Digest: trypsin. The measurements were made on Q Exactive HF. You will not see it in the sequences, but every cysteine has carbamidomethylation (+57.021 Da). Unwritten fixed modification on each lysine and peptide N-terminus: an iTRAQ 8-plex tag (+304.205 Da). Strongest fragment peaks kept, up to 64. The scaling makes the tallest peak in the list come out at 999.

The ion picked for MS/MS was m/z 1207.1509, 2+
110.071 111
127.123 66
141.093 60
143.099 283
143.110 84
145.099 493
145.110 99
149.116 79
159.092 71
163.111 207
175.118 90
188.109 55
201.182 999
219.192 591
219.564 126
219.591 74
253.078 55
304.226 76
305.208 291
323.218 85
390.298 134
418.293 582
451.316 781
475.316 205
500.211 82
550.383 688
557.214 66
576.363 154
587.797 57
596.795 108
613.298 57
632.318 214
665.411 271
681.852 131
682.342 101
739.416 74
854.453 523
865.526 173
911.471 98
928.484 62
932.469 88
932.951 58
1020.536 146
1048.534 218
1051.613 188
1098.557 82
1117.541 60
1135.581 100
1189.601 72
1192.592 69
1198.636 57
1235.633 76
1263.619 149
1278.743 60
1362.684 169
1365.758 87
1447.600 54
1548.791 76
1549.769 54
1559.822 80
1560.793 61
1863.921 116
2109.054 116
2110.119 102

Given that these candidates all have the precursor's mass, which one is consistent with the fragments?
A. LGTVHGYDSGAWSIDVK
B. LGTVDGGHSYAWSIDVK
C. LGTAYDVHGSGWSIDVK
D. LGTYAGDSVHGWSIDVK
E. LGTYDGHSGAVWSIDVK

E. Count of matched b and y ions: 13 for A, 13 for B, 13 for C, 14 for D and 25 for E.

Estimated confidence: confident
Annotation:
m/z 110.071: imm(H)
m/z 159.092: imm(W)
m/z 390.298: a1
m/z 418.293: b1
m/z 451.316: y1
m/z 475.316: b2
m/z 550.383: y2
m/z 576.363: b3
m/z 587.797: b9-18^2+
m/z 596.795: b9^2+
m/z 632.318: b10^2+
m/z 665.411: y3
m/z 681.852: b11^2+
m/z 739.416: b4
m/z 854.453: b5
m/z 865.526: y5
m/z 911.471: b6
m/z 932.469: b15^2+
m/z 1020.536: a7
m/z 1048.534: b7
m/z 1051.613: y6
m/z 1117.541: b8-18
m/z 1135.581: b8
m/z 1192.592: b9
m/z 1198.636: precursor-17^2+
m/z 1235.633: a10
m/z 1263.619: b10
m/z 1278.743: y9
m/z 1362.684: b11
m/z 1365.758: y10
m/z 1548.791: b12
m/z 1559.822: y12
m/z 1863.921: b15